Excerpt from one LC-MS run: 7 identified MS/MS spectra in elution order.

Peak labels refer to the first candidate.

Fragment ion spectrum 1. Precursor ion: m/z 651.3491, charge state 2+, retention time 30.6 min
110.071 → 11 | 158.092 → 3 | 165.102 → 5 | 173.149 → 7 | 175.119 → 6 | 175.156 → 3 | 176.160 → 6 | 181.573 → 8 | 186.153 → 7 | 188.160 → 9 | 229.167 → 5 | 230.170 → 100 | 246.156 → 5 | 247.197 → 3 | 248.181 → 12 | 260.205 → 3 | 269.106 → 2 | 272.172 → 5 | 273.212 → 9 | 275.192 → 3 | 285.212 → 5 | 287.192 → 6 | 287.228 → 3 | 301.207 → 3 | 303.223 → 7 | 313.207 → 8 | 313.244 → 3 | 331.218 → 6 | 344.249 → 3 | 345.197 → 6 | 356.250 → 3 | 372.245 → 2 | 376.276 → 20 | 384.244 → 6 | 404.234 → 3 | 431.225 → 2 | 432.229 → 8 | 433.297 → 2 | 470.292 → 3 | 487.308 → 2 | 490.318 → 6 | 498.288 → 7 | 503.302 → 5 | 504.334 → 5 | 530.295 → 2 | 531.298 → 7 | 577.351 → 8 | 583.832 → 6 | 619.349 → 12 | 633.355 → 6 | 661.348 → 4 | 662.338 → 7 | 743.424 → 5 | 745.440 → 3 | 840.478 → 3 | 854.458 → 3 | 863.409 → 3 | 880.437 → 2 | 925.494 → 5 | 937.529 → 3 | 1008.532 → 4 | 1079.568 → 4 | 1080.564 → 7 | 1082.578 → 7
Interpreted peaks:
- 376.276: y1+ +K[TMT6plex]
- 490.318: y2+ +N
- 577.351: y3+ +S
- 854.458: y5+ +NY
- 925.494: y6+ +A
- 384.244: b2-CH4SO+
- 498.288: b3-CH4SO+
- 661.348: b4-CH4SO+
- 619.349: precursor-CH4SO++
- 230.170: tag ion
Shortlist:
  [TMT6plex]-M[Oxidation]ANYSNK[TMT6plex] - 90%
Calculated monoisotopic mass: 1300.6851 Da; Explained intensity: 39%; Observed mass: 1300.684 Da

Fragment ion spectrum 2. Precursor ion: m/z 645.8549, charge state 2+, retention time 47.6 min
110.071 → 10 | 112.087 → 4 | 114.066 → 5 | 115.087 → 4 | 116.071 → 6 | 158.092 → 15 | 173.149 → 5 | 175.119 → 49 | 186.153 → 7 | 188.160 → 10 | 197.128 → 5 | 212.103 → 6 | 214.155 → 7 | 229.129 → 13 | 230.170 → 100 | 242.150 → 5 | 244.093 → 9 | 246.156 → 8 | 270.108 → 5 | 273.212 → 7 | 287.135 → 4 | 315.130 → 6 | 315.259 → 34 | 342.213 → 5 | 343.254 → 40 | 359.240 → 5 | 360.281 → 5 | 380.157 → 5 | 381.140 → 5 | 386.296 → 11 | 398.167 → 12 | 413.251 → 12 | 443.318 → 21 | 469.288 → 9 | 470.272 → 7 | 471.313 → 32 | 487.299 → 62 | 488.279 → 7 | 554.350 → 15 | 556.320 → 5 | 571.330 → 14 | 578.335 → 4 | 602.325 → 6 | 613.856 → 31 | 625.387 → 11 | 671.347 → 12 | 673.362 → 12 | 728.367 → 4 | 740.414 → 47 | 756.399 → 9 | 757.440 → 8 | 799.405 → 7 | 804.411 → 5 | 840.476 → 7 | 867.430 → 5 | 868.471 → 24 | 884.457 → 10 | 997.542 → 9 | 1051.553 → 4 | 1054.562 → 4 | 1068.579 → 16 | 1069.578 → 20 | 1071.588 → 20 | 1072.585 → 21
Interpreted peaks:
- 175.119: y1+ +R
- 246.156: y2+ +A
- 359.240: y3+ +I
- 487.299: y4+ +Q
- 602.325: y5+ +D
- 673.362: y6+ +A
- 343.254: b1+ +[TMT6plex]-L
- 471.313: b2+ +Q
- 804.411: b5+ +M[Oxidation]AD
- 158.092: y1-NH3+
- 229.129: y2-NH3+
- 342.213: y3-NH3+
- 469.288: y4-H2O+
- 470.272: y4-NH3+
- 756.399: y7-CH4SO+
- 884.457: y8-CH4SO+
- 554.350: b3-CH4SO+
- 625.387: b4-CH4SO+
- 740.414: b5-CH4SO+
- 868.471: b6-CH4SO+
- 315.259: a1+
- 443.318: a2+
- 613.856: precursor-CH4SO++
- 315.130: internal ADQ
- 112.087: Imm-R-NH3
- 230.170: tag ion
Shortlist:
  [TMT6plex]-LQM[Oxidation]ADQIAR - 99%
Calculated monoisotopic mass: 1289.6965 Da; Explained intensity: 65%; Observed mass: 1289.695 Da

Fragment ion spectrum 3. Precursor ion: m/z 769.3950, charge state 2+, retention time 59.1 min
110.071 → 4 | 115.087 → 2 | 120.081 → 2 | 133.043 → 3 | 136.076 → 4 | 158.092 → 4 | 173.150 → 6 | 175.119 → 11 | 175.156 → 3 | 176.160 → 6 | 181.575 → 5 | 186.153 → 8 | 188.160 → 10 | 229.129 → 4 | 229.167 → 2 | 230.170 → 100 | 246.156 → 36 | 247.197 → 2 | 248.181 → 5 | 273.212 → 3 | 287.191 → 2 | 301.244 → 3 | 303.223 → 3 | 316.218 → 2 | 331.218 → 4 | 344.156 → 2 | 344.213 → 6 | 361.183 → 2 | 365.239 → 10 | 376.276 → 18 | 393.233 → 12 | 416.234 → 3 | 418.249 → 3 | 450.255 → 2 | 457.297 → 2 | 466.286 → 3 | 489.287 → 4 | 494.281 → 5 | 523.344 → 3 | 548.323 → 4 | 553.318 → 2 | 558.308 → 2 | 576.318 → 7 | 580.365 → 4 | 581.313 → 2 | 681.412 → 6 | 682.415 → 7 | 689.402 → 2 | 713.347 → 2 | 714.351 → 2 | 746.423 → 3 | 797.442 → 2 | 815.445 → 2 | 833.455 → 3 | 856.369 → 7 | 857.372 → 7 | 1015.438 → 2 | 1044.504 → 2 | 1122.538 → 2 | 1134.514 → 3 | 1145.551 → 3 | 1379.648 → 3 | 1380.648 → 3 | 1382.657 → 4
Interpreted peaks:
- 175.119: y1+ +R
- 246.156: y2+ +A
- 361.183: y3+ +D
- 331.218: b1+ +[TMT6plex]-T
- 418.249: b2+ +S
- 489.287: b3+ +A
- 576.318: b4+ +S
- 689.402: b5+ +I
- 746.423: b6+ +G
- 833.455: b7+ +S
- 158.092: y1-NH3+
- 229.129: y2-NH3+
- 344.156: y3-NH3+
- 558.308: b4-H2O+
- 815.445: b7-H2O+
- 303.223: a1+
- 548.323: a4+
- 133.043: Imm-C(cam)
- 230.170: tag ion
Shortlist:
  [TMT6plex]-TSASIGSLC[Carbamidomethyl]ADAR - 99%
Calculated monoisotopic mass: 1536.7769 Da; Explained intensity: 50%; Observed mass: 1536.775 Da
Probable co-eluting peptide: [TMT6plex]-YTSC[Carbamidomethyl]DTGFK[TMT6plex] (2+), giving y1+ 376.276, b2+ 494.281, y2+ 523.344, y3+ 580.365, b3+ 581.313, y4+ 681.412, b5+ 856.369

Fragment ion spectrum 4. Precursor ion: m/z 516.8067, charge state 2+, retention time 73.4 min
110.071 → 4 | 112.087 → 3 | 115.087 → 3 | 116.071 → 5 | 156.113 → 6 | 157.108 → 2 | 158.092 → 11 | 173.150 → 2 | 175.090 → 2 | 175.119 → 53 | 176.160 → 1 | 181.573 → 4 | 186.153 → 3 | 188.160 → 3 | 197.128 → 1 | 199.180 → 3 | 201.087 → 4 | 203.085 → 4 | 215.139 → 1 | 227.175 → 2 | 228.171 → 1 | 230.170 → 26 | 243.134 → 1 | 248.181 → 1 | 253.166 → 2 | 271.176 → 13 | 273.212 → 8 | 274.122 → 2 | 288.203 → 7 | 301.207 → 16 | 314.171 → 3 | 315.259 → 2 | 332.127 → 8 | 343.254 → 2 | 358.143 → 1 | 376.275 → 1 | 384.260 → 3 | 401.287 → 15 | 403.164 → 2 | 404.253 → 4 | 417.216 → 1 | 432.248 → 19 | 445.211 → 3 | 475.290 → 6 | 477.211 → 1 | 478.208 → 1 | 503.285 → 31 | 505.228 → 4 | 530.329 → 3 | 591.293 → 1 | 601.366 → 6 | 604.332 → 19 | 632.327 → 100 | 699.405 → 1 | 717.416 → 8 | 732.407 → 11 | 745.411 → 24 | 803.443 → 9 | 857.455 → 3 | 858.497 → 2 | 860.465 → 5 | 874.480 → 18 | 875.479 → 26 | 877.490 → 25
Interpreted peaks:
- 175.119: y1+ +R
- 288.203: y2+ +L
- 401.287: y3+ +I
- 530.329: y4+ +E
- 601.366: y5+ +A
- 732.407: y6+ +M
- 301.207: b1+ +[TMT6plex]-A
- 432.248: b2+ +M
- 503.285: b3+ +A
- 632.327: b4+ +E
- 745.411: b5+ +I
- 858.497: b6+ +L
- 157.108: y1-H2O+
- 158.092: y1-NH3+
- 271.176: y2-NH3+
- 384.260: y3-NH3+
- 273.212: a1+
- 404.253: a2+
- 475.290: a3+
- 604.332: a4+
- 717.416: a5+
- 175.090: internal MA-CO
- 199.180: internal IL-CO
- 201.087: internal AE
- 203.085: internal MA
- 215.139: internal EI-CO
- 227.175: internal IL
- 243.134: internal EI
- 314.171: internal AEI
- 332.127: internal MAE
- 445.211: internal MAEI
- 112.087: Imm-R-NH3
- 230.170: tag ion
Shortlist:
  [TMT6plex]-AMAEILR - 99%
Calculated monoisotopic mass: 1031.6000 Da; Explained intensity: 74%; Observed mass: 1031.599 Da

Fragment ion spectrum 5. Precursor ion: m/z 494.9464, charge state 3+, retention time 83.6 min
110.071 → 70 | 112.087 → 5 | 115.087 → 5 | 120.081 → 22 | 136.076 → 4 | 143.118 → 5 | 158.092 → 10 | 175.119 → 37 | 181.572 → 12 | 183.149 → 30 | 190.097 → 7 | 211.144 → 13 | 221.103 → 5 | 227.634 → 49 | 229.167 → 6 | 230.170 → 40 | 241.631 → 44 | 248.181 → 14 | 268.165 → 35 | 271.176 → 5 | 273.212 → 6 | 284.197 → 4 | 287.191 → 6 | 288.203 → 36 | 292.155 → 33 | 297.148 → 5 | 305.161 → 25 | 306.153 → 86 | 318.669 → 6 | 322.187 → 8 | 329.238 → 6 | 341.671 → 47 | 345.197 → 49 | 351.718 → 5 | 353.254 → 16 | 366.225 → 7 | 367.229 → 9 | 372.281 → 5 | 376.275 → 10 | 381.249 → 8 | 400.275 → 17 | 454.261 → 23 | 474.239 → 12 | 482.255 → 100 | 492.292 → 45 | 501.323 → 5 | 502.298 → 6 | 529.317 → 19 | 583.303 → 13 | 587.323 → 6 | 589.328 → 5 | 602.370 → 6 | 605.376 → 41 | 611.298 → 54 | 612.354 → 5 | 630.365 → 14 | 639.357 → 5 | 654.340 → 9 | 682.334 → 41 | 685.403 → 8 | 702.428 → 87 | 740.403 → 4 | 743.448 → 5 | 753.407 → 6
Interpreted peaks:
- 175.119: y1+ +R
- 322.187: y2+ +F
- 492.292: y4+ +GI
- 605.376: y5+ +L
- 702.428: y6+ +P
- 351.718: y6++
- 345.197: b1+ +[TMT6plex]-D
- 482.255: b2+ +H
- 241.631: b2++
- 611.298: b3+ +E
- 306.153: b3++
- 682.334: b4+ +A
- 341.671: b4++
- 158.092: y1-NH3+
- 305.161: y2-NH3+
- 685.403: y6-NH3+
- 297.148: b3-H2O++
- 454.261: a2+
- 583.303: a3+
- 654.340: a4+
- 183.149: internal PL-CO
- 211.144: internal PL
- 268.165: internal AVP
- 284.197: internal LGI
- 381.249: internal AVPL
- 110.071: Imm-H
- 112.087: Imm-R-NH3
- 120.081: Imm-F
- 230.170: tag ion
Shortlist:
  [TMT6plex]-DHEAVPLGIFR - 99%
Calculated monoisotopic mass: 1481.8194 Da; Explained intensity: 72%; Observed mass: 1481.817 Da

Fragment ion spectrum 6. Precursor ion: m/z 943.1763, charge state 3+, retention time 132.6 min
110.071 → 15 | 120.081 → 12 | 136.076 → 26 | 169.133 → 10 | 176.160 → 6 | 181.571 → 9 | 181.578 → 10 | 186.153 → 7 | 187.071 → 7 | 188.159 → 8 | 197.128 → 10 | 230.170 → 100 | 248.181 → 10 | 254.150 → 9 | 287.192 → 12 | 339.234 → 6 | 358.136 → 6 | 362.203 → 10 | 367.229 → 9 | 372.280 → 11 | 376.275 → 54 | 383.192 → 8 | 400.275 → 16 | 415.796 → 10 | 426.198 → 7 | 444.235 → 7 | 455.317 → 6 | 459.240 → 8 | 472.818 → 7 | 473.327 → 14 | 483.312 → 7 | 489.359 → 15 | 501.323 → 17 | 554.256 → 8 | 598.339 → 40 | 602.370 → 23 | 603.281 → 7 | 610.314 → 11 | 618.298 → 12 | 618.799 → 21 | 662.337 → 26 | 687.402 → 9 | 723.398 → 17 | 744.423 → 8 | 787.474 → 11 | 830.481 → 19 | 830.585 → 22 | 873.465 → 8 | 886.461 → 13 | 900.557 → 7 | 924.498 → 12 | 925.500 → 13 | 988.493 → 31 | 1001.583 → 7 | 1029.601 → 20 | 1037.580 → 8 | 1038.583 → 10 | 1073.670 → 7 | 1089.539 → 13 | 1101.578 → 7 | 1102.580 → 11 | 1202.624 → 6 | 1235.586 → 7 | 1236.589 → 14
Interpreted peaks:
- 376.275: y1+ +K[TMT6plex]
- 830.585: y3+ +PK[TMT6plex]
- 415.796: y3++
- 472.818: y4++ +N
- 1073.670: y5+ +E
- 287.192: b1+ +[TMT6plex]-G
- 400.275: b2+ +I
- 501.323: b3+ +T
- 687.402: b4+ +W
- 744.423: b5+ +G
- 873.465: b6+ +E
- 988.493: b7+ +D
- 1089.539: b8+ +T
- 1202.624: b9+ +L
- 483.312: b3-H2O+
- 372.280: a2+
- 473.327: a3+
- 136.076: Imm-Y
- 230.170: tag ion
Shortlist:
  [TMT6plex]-GITWGEDTLM[Oxidation]EYLENPK[TMT6plex]K[TMT6plex] - 98%
Calculated monoisotopic mass: 2826.5082 Da; Explained intensity: 42%; Observed mass: 2826.507 Da
Probable co-eluting peptide: [TMT6plex]-HGGELYFSDVYASLEVPEDIK[TMT6plex] (3+), giving y2+ 489.359, b4+ 610.314, b5+ 723.398, y5+ 830.481, b6+ 886.461, b9+ 1235.586

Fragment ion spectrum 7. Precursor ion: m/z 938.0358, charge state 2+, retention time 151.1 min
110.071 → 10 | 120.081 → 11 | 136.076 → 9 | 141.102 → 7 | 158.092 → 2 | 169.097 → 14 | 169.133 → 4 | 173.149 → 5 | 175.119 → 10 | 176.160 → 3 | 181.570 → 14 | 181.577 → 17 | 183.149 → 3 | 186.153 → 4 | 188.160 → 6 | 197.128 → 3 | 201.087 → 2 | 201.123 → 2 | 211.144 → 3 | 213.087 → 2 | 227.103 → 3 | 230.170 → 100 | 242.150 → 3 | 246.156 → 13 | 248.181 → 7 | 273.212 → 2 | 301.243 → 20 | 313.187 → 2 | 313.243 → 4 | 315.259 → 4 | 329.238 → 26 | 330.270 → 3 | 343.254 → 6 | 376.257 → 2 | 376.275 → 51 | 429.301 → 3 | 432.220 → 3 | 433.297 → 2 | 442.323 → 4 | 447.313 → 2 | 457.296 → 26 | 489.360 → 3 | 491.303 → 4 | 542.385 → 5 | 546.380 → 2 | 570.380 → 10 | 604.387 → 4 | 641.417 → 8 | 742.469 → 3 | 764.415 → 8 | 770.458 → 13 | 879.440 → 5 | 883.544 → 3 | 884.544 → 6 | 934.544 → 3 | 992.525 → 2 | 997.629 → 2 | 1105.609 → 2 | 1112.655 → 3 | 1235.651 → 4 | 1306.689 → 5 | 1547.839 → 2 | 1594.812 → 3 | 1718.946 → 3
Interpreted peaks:
- 376.275: y1+ +K[TMT6plex]
- 491.303: y2+ +D
- 604.387: y3+ +L
- 764.415: y4+ +C[Carbamidomethyl]
- 879.440: y5+ +D
- 992.525: y6+ +I
- 1105.609: y7+ +L
- 329.238: b1+ +[TMT6plex]-V
- 457.296: b2+ +Q
- 570.380: b3+ +L
- 641.417: b4+ +A
- 770.458: b5+ +E
- 883.544: b6+ +L
- 301.243: a1+
- 429.301: a2+
- 542.385: a3+
- 742.469: a5+
- 313.187: internal QLA
- 230.170: tag ion
Shortlist:
  [TMT6plex]-VQLAELIDC[Carbamidomethyl]LDK[TMT6plex] - 99%
Calculated monoisotopic mass: 1874.0589 Da; Explained intensity: 57%; Observed mass: 1874.057 Da

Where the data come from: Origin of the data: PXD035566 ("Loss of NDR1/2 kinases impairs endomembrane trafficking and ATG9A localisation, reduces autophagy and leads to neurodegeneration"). Sample organism: Mus musculus. Sample details: strain: C57BL/6J background; material: hippocampus; time: postnatal day 20; extract: total proteome (phospho-enrichment flow-through), high-pH reversed-phase fraction; tmt mix: 5 control and 5 Ndr1/2 double knockout hippocampi; fraction: high-pH fraction 4. Proteolysis: trypsin. Note that the data were acquired on Orbitrap Eclipse with HCD fragmentation.